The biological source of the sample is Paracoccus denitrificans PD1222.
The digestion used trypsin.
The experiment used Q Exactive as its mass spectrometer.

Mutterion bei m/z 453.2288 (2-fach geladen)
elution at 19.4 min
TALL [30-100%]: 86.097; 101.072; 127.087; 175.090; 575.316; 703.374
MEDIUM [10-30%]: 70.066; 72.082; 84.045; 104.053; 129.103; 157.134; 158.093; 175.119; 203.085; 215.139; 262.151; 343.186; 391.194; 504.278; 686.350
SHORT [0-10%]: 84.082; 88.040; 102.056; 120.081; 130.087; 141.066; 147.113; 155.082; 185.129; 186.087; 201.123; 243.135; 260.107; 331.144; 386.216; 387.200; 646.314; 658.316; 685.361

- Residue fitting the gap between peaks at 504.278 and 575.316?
  With a residue mass of 71.037, alanine (A) matches the gap of 71.038.

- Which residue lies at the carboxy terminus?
  Residue: arginine (R).

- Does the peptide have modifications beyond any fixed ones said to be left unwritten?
  No, nothing to report.

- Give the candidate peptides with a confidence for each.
  AMQALESR (99%)

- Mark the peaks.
  y1 at 175.12, y2 at 262.15, y3 at 391.19, y4 at 504.28, y5 at 575.32, y6 at 703.37, b2 at 203.09, b3 at 331.14, y1-NH3 at 158.09, y6-H2O at 685.36, y6-NH3 at 686.35, y6-H2O^2 at 343.19, a2 at 175.09, int(AL-CO) at 157.13, int(AL) at 185.13, int(LE-CO) at 215.14, int(LE) at 243.14, int(MQ) at 260.11, Imm-E-H2O at 84.05, Imm-L/I at 86.10, Imm-Q at 101.07, Imm-E at 102.06, Imm-M at 104.05